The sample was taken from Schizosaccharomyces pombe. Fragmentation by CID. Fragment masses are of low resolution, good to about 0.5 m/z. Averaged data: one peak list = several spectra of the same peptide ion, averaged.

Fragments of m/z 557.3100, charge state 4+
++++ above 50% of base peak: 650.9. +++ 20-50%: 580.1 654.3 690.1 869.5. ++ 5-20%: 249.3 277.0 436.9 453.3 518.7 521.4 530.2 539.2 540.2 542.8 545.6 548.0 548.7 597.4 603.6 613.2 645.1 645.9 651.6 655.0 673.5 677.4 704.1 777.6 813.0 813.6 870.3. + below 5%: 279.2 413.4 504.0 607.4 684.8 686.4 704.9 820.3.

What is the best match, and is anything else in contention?
LYLVLAFVNGGELFHHLQR
Confidence in the match: 99%

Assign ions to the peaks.
a2 249.3, b2 or y4^2 277.0, y13^3 518.7, y15^3 580.1, y10^2 597.4, y16^3 613.2, y17^3 650.9, y11^2 654.3, b6 673.5, b13-H2O^2 686.4, y12^2 704.1, y13^2 777.6, y14^2 813.0, y15^2 869.5

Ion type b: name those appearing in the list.
b6.